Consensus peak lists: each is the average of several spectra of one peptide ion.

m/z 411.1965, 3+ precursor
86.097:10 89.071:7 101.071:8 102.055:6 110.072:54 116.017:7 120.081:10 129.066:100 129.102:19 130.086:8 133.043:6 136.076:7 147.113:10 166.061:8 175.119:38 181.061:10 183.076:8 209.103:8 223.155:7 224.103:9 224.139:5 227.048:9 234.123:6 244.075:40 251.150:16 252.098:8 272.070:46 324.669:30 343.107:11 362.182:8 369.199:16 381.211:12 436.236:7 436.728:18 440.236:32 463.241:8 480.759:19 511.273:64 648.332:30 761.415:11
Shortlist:
1. Q[Gln->pyro-Glu]C[Carbamidomethyl]AQLHAAGHR	99%
Modifications: cyclisation to pyroglutamate on Q1 and carbamidomethylation on C2; Protein's organism: Escherichia coli
Assigned peaks:
* 175.119 = y1
* 369.199 = y3
* 440.236 = y4
* 511.273 = y5
* 648.332 = y6
* 324.669 = y6^2
* 761.415 = y7
* 381.211 = y7^2
* 480.759 = y9^2
* 272.070 = b2
* 343.107 = b3
* 436.728 = y8-NH3^2
* 244.075 = a2
* 129.066 = AG internal
* 209.103 = HA internal
* 223.155 = LH-CO internal
* 251.150 = LH internal
* 86.097 = imm. L/I
* 101.071 = imm. Q
* 110.072 = imm. H
* 133.043 = imm. C(cam)

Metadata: The sample under study is from Escherichia coli. Precursor fragmentation: HCD.